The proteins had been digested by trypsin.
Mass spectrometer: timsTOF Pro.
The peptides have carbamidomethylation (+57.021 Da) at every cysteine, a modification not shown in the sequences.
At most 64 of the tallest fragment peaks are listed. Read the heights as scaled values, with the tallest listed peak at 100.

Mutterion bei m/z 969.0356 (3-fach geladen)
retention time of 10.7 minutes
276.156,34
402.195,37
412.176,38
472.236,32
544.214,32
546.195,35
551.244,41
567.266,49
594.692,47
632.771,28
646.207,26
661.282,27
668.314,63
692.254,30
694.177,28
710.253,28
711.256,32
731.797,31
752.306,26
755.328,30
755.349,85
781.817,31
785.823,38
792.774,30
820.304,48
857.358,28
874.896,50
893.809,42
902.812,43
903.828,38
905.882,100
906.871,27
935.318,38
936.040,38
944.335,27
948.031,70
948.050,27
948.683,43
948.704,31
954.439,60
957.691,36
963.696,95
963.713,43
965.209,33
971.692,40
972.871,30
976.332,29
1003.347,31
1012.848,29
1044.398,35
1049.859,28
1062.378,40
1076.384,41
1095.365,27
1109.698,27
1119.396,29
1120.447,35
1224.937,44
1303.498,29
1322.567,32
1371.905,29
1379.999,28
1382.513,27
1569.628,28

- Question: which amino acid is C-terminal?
  The residue is lysine (K).

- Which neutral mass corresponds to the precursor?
  Applying (m/z − 1.00728) × 3 yields 2904.085 Da.

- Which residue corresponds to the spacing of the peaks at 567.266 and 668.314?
  Observed 101.048, residue mass 101.048, matched to threonine (T).

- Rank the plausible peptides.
  GKDTCEEDCPGSTM[Oxidation]GYM[Oxidation]AQSTQYEK - 0.99

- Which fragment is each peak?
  {"y(2)": 276.156, "y(4)": 567.266, "y(5)": 668.314, "y(6)": 755.349, "y(8)": 954.439, "y(9)^2": 551.244, "y(10)^2": 632.771, "y(11)^2": 661.282, "y(13)": 1569.628, "y(15)^2": 857.358, "y(16)^2": 905.882, "b(4)": 402.195, "b(7)": 820.304, "b(8)": 935.318, "b(9)": 1095.365, "b(14)^2": 792.774, "b(16)^2": 902.812, "b(17)^2": 976.332, "b(20)^2": 1119.396, "b(24)^2": 1379.999, "b(5)-H2O": 544.214, "b(13)-H2O^2": 710.253, "b(16)-H2O^2": 893.809, "b(18)-NH3^2": 1003.347, "b(22)-H2O^2": 1224.937}

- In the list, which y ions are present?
  y2, y4, y5, y6, y8, y9, y10, y11, y13, y15 and y16.

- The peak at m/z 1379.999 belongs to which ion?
  Identity of m/z 1379.999: b(24)^2 - the first 24 residues (GKDTCEEDCPGSTMGYMAQSTQYE), charge 2+.

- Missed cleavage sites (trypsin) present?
  1, after K2.